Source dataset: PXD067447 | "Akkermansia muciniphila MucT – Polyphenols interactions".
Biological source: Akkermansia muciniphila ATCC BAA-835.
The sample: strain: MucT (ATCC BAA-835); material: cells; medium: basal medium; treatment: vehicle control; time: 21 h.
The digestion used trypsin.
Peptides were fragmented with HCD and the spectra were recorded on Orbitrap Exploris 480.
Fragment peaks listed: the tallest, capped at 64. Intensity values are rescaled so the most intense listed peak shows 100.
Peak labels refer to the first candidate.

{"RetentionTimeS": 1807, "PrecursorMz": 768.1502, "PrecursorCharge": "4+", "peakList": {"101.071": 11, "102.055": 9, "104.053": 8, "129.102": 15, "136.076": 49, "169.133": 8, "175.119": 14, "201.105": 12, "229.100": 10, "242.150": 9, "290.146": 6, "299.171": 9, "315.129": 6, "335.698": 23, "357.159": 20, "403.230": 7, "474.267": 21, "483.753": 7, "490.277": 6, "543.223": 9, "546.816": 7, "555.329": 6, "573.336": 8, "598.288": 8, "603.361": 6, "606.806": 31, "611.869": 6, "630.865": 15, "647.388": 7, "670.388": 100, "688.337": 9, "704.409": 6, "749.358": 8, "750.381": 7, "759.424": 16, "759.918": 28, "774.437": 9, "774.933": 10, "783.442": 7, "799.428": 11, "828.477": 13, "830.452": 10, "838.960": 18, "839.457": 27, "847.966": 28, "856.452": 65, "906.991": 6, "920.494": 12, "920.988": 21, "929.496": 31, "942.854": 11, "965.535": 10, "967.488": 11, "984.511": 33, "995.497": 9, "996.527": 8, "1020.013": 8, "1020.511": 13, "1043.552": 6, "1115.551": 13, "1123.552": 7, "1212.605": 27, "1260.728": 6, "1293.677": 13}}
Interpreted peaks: y(6) (670.388); y(8) (856.452); imm. Y (136.076); y(9) (984.511); b(16)++ (929.496); y(11)++ (606.806); b(15)++ (847.966); b(15)-NH3++ (839.457); y(11) (1212.605); y(6)++ (335.698); y(4) (474.267); b(16)-NH3++ (920.988); int. PMQ (357.159); b(15)-H2O++ (838.960); y(1) (175.119); y(10) (1115.551); int. PM-CO (201.105); b(16)-H2O++ (920.494); y(9)-NH3 (967.488); a(1) (101.071); y(7) (799.428); int. PM (229.100); b(14)-NH3++ (774.933); imm. E (102.055); int. PMQGE (543.223); b(14)-H2O++ (774.437); y(12)++ (688.337); imm. M (104.053); y(5) (573.336); y(11)-NH3++ (598.288); y(3) (403.230); b(11)++ (647.388); b(14)++ (783.442); b(9)-NH3++ (546.816); y(9)-H2O++ (483.753); b(18)++ (1043.552); b(10)-NH3++ (603.361); b(12)++ (704.409); b(10)++ (611.869); b(9)++ (555.329); int. QGE (315.129); b(4)-NH3 (490.277); y(2) (290.146)
Leading candidate: QKHLKFDVILANGTEYPMQGEPVAIDR (0.50); or QKHIKFDVILANGTEYPMQGEPVAIDR (0.50)
Precursor neutral mass: 3068.572 Da
Further peaks fit a co-eluting peptide: IQGLQFVNTMQQK [z=2] - b(2) (242.150); b(3) (299.171); y(6) (749.358); y(8) (995.497); y(9) (1123.552)